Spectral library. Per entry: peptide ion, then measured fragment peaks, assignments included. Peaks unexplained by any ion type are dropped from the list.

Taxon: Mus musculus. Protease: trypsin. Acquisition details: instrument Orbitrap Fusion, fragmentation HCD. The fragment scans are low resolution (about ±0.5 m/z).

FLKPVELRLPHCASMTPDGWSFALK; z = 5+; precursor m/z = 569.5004
[129.1, 0.92] <y(1)-H2O>
[147.1, 0.27] <y(1)>
[159.1, 0.73] <imm(W)>
[233.2, 0.36] <a(2)>
[260.2, 0.24] <y(2)>
[331.2, 0.32] <y(3)>
[478.4, 0.53] <y(4)>
[502.7, 0.57] <b(13)^3+>
[531.5, 0.85] <b(14)^3+>
[565.4, 1.00] <y(5)>
[566.3, 0.46] <y(5) iso1>
[666.4, 0.13] <b(11)^2+>
[787.6, 0.23] <b(14)-H2O^2+>
[796.7, 0.31] <b(14)^2+>
[808.5, 0.25] <y(7)>
[809.4, 0.17] <y(7) iso1>
[853.2, 0.13] <b(15)-H2O^2+>
[903.7, 0.20] <b(16)-H2O^2+>
[912.8, 0.24] <b(16)^2+>
[923.4, 0.15] <y(8)>
Chance of being right: 0.99

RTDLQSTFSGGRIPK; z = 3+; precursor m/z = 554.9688
[120.2, 0.31] <imm(F)>
[129.1, 1.00] <a(1) or y(1)-H2O>
[147.1, 0.32] <y(1)>
[240.1, 0.24] <b(2)-H2O>
[244.2, 0.33] <y(2)>
[307.7, 0.28] <b(5)^2+>
[342.3, 0.25] <b(6)-H2O^2+>
[357.8, 0.34] <y(7)^2+>
[373.2, 0.24] <b(3)>
[392.9, 0.27] <b(7)-H2O^2+>
[486.4, 0.39] <b(4)>
[614.3, 0.38] <b(5)>
[627.4, 0.45] <y(6)>
[628.4, 0.22] <y(6) iso1>
[701.4, 0.24] <b(6)>
[714.4, 0.83] <y(7)>
[715.4, 0.49] <y(7) iso1>
[784.4, 0.22] <b(7)-H2O>
[802.4, 0.35] <b(7)>
[861.6, 0.46] <y(8)>
[862.5, 0.27] <y(8) iso1>
Chance of being right: 0.99

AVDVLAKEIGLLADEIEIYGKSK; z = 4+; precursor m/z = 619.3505
[129.1, 0.19] <y(1)-H2O>
[143.1, 1.00] <a(2)>
[171.1, 0.41] <b(2)>
[234.1, 0.11] <y(2)>
[286.1, 0.27] <b(3)>
[419.3, 0.21] <y(4)>
[470.2, 0.12] <b(9)^2+ or a(5)>
[582.4, 0.34] <y(5)>
[583.3, 0.13] <y(5) iso1>
[591.5, 0.18] <y(10)^2+>
[627.0, 0.40] <y(11)^2+>
[683.6, 0.28] <y(12)^2+>
[695.4, 0.27] <y(6)>
[697.7, 0.22] <y(19)^3+>
[730.7, 0.15] <y(20)^3+>
[768.9, 0.80] <y(14)^2+ or y(21)^3+>
[824.5, 0.49] <y(7)>
[825.5, 0.31] <y(7) iso1>
[826.5, 0.35] <b(8)>
[827.5, 0.13] <b(8) iso1>
[889.7, 0.14] <y(16)^2+>
[937.6, 0.21] <y(8)>
[938.6, 0.14] <y(8) iso1>
[939.6, 0.27] <b(9)>
[940.5, 0.13] <b(9) iso1>
[953.8, 0.12] <y(17)^2+>
[989.3, 0.12] <y(18)^2+>
[1049.5, 0.19] <y(9)-NH3>
[1066.6, 0.14] <y(9)>
[1181.6, 0.19] <y(10)>
[1182.6, 0.16] <y(10) iso1>
[1252.7, 0.19] <y(11)>
[1253.7, 0.12] <y(11) iso1>
Chance of being right: 0.99

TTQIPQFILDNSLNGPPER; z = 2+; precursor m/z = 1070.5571
[175.1, 0.22] <y(1) or a(2)>
[185.1, 0.35] <b(2)-H2O>
[313.1, 0.67] <b(3)-H2O>
[331.1, 0.88] <b(3)>
[416.2, 0.21] <a(4)>
[444.3, 0.40] <b(4)>
[498.3, 0.23] <y(4)>
[555.3, 0.31] <y(5)>
[782.6, 0.22] <y(7)>
[849.1, 1.00] <y(15)^2+>
[905.8, 0.27] <y(16)^2+>
[929.6, 0.23] <b(8)>
[983.5, 0.51] <y(9)>
[984.5, 0.23] <y(9) iso1>
[1061.4, 0.31] <parent-H2O^2+>
[1098.5, 0.59] <y(10)>
[1211.6, 0.72] <y(11)>
[1212.6, 0.25] <y(11) iso1>
[1324.7, 0.43] <y(12)>
[1325.6, 0.23] <y(12) iso1>
[1696.9, 0.31] <y(15)>
[1697.9, 0.23] <y(15) iso1>
Chance of being right: 0.99